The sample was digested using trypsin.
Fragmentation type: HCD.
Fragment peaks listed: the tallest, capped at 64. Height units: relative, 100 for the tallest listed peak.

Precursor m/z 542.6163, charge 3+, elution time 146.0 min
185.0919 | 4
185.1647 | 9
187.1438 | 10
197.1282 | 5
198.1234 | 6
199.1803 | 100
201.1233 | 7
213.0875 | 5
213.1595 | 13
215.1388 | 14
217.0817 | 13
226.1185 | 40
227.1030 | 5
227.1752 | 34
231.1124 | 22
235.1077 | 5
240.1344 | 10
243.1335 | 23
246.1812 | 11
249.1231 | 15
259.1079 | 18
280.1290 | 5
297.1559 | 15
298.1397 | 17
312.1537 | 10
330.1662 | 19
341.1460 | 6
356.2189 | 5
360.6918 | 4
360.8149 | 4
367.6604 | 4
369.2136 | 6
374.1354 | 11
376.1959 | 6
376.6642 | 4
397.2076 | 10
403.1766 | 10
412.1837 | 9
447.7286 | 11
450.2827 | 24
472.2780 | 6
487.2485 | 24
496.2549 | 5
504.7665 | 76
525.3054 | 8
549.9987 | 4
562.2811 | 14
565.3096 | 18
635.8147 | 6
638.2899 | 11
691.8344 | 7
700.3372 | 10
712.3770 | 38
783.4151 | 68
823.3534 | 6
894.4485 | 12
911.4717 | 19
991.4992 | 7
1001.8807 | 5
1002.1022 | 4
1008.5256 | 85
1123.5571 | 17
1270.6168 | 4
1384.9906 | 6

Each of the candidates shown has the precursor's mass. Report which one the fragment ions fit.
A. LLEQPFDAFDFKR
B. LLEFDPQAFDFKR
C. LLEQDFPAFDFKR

Candidate B: LLEFDPQAFDFKR. Matched b and y ions by option: 9 for A, 14 for B and 9 for C.

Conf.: near certain
Ion assignments:
internal DP-CO: 185.0919
internal PQ-CO: 198.1234
a2: 199.1803
internal DP: 213.0875
internal LE-CO: 215.1388
internal PQ: 226.1185
b2: 227.1752
internal LE: 243.1335
internal PQA: 297.1559
internal DPQ: 341.1460
b3: 356.2189
internal DPQA: 412.1837
y7-NH3 2+: 447.7286
y3: 450.2827
y8-NH3 2+: 496.2549
y8 2+: 504.7665
y9 2+: 562.2811
y4: 565.3096
y10 2+: 635.8147
y11 2+: 700.3372
y5: 712.3770
y6: 783.4151
y7-NH3: 894.4485
y7: 911.4717
y8-NH3: 991.4992
y8: 1008.5256
y9: 1123.5571
y10: 1270.6168